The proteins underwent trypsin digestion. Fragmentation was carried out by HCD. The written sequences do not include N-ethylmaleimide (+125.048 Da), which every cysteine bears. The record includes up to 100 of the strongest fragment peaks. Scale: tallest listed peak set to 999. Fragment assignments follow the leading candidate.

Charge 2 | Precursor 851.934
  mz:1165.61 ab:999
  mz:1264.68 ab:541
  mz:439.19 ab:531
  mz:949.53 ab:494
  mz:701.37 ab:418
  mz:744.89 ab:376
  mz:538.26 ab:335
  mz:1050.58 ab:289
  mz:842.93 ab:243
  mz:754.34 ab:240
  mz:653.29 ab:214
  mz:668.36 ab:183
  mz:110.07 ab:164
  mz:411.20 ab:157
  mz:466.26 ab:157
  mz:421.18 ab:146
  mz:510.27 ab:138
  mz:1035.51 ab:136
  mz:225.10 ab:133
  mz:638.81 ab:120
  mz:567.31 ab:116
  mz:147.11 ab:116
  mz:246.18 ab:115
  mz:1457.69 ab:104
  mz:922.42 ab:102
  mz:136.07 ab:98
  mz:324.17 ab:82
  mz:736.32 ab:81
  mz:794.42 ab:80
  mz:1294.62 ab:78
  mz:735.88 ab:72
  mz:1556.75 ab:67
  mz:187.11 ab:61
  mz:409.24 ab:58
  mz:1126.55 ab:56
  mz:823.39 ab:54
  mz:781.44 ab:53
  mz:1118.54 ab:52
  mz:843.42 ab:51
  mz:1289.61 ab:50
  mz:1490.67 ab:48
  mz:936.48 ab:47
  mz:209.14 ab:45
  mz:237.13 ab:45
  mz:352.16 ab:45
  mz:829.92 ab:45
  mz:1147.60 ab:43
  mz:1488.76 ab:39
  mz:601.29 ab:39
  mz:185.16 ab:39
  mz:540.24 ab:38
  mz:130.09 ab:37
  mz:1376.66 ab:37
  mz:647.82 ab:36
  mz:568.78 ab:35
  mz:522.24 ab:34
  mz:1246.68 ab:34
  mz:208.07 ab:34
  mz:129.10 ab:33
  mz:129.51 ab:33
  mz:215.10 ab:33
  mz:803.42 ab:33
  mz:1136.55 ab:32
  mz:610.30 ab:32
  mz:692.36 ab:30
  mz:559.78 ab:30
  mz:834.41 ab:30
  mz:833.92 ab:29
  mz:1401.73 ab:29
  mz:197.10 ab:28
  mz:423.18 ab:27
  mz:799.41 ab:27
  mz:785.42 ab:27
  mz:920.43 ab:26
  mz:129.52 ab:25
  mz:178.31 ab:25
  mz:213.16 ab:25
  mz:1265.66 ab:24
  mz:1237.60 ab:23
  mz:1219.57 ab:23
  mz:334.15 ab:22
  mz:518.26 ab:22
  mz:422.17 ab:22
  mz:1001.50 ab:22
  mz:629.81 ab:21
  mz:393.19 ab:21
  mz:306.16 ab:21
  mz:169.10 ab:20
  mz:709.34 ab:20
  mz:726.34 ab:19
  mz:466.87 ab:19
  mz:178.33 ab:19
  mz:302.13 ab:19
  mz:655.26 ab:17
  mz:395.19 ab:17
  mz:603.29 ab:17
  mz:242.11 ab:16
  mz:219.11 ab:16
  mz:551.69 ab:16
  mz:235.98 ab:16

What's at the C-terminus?
Lysine, K.

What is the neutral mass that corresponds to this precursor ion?
1701.853 Da, from (m/z − 1.00728) × 2.

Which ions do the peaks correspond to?
147.11 y1 +K; 246.18 y2 +V; 409.24 y3 +Y; 466.26 y4 +G; 567.31 y5 +T; 668.36 y6 +T; 781.44 y7 +I; 949.53 y9 +PA; 1050.58 y10 +T; 1165.61 y11 +D; 1264.68 y12 +V; 1401.73 y13 +H; 701.37 y13^2+; 1488.76 y14 +S; 744.89 y14^2+; 794.42 y15^2+ +V; 215.10 b2 +DV; 302.13 b3 +S; 439.19 b4 +H; 538.26 b5 +V; 653.29 b6 +D; 754.34 b7 +T; 922.42 b9 +PA; 1035.51 b10 +I; 518.26 b10^2+; 1136.55 b11 +T; 568.78 b11^2+; 1237.60 b12 +T; 1294.62 b13 +G; 647.82 b13^2+; 1457.69 b14 +Y; 1556.75 b15 +V; 129.10 y1-H2O; 130.09 y1-NH3; 1147.60 y11-H2O; 692.36 y13-H2O^2+; 735.88 y14-H2O^2+; 785.42 y15-H2O^2+; 421.18 b4-H2O; 736.32 b7-H2O; 1118.54 b11-H2O; 559.78 b11-H2O^2+; 610.30 b12-H2O^2+; 638.81 b13-H2O^2+; 187.11 a2; 411.20 a4; 510.27 a5; 726.34 a7; 842.93 precursor-H2O^2+; 843.42 precursor-NH3^2+; 169.10 internal PA; 197.10 internal SH-CO; 209.14 internal HV-CO; 225.10 internal SH; 237.13 internal HV; 306.16 internal VSH-H2O; 324.17 internal VSH; 352.16 internal HVD; 110.07 immonium H; 136.07 immonium Y

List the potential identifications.
DVSHVDTPAITTGYVK 99%

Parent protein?
malate dehydrogenase (AAT19DRAFT_10614, A0A2S9ZZA5, Rhodotorula toruloides), residues 49 to 64 (not unique: other genes encoding it, 1).

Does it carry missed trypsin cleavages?
Zero missed sites.